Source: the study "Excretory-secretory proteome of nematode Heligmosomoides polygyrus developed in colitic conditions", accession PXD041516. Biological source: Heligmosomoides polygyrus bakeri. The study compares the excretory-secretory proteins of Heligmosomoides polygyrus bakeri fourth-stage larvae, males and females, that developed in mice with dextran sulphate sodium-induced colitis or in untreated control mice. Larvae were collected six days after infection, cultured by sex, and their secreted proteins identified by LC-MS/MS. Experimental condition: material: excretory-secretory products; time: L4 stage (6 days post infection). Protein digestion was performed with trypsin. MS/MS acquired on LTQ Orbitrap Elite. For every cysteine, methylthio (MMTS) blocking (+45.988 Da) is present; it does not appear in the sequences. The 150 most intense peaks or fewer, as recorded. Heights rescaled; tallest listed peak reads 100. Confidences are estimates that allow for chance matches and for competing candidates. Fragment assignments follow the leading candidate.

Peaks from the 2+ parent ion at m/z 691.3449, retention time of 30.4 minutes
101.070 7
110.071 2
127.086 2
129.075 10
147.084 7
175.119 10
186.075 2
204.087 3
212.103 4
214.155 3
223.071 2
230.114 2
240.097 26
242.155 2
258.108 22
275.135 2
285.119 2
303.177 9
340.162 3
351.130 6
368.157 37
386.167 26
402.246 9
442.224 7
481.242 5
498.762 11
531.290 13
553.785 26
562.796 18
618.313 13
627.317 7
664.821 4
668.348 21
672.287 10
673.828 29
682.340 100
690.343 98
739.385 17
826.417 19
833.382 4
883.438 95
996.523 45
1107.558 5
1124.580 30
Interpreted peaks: 175.119: y1 +R; 303.177: y2 +Q; 402.246: y3 +V; 531.290: y4 +E; 668.348: y5 +H; 739.385: y6 +A; 826.417: y7 +S; 883.438: y8 +G; 442.224: y8(2+); 996.523: y9 +L; 498.762: y9(2+); 1124.580: y10 +Q; 562.796: y10(2+); 258.108: b2 +EQ; 386.167: b3 +Q; 1107.558: y10-NH3; 553.785: y10-H2O(2+); 618.313: y11-NH3(2+); 240.097: b2-H2O; 368.157: b3-H2O; 481.242: b4-H2O; 230.114: a2; 682.340: p-H2O(2+); 101.070: Q immonium; 110.071: H immonium
Peptide call: EQQLGSAHEVQR (prob. 0.99)
Modified residues: none
Elemental formula: C56H92N20O21
Theoretical neutral mass: 1380.6746 Da
Share of listed intensity explained: 74%
Species: Heligmosomoides polygyrus
Residues whose order the peaks leave open: E1-Q2